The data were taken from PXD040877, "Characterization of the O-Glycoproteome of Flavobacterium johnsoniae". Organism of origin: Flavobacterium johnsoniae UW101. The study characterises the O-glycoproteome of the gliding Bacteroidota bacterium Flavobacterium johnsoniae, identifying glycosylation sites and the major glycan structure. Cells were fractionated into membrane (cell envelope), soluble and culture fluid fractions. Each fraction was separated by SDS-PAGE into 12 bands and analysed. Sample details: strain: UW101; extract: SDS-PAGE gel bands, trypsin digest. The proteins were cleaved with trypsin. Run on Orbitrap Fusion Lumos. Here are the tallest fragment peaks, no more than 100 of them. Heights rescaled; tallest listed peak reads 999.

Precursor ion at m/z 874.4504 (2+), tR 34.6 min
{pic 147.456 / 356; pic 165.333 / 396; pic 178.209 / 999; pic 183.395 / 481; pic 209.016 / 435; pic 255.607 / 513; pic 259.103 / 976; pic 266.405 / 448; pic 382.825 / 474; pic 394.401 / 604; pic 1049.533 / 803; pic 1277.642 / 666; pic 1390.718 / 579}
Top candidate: SNGVILDNW[Dioxidation]DLSVKR
Probability: 35%
Other candidates: another sequence or form (65%)
Observed mass: 1746.886 Da
Fragment annotation:
1049.533,y8
1277.642,y10 +LD
1390.718,y11 +I
259.103,b3 +SNG